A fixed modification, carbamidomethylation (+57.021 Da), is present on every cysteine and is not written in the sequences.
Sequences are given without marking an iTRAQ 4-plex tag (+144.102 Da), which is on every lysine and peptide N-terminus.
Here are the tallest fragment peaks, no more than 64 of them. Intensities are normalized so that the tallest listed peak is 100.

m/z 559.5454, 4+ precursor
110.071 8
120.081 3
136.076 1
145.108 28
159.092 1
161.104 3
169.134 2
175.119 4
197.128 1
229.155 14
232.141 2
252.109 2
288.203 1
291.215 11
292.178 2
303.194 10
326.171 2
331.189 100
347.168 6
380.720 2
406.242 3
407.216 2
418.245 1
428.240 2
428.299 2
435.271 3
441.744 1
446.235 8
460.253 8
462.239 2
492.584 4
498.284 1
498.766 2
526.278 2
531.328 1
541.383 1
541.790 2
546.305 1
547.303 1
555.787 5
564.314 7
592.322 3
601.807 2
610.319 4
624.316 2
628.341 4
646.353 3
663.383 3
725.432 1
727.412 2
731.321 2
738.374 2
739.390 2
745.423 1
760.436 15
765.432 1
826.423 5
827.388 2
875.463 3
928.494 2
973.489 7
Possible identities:
  SLDVSVHNNHIDPVEFLR (confidence 0.99)
Monoisotopic mass: 2234.1566 Da
Share of listed intensity explained: 36%
Source protein: EF-hand calcium-binding domain-containing protein 6 (Efcab6, Q6P1E8)
Position in protein: 1026-1043
Taxon: Mus musculus
Neutral mass: 2234.152 Da
Residues whose order the peaks leave open: L2-D3, V4-S5
Peak labels: 110.07 -> Imm-H, 120.08 -> Imm-F, 145.11 -> intact tag, 175.12 -> y1, 232.14 -> b1, 288.20 -> y2, 326.17 -> int IDP, 380.72 -> y6^2, 418.25 -> y3-NH3, 435.27 -> y3, 441.74 -> b7^2, 460.25 -> b3, 492.58 -> b12^3, 498.77 -> b8^2, 546.31 -> y4-H2O, 555.79 -> b9^2, 564.31 -> y4, 624.32 -> b10^2, 628.34 -> b5-H2O, 646.35 -> b5, 663.38 -> y5, 727.41 -> b6-H2O, 738.37 -> b12^2, 745.42 -> b6, 760.44 -> y6, 875.46 -> y7

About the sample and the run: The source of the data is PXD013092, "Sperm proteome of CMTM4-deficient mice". Organism(s): Mus musculus. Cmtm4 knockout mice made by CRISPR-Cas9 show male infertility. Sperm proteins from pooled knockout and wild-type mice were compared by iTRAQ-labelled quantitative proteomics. Conditions of this sample: material: sperm; itraq mix: Cmtm4 knockout and wild type. Digested with trypsin. Spectra from Q Exactive.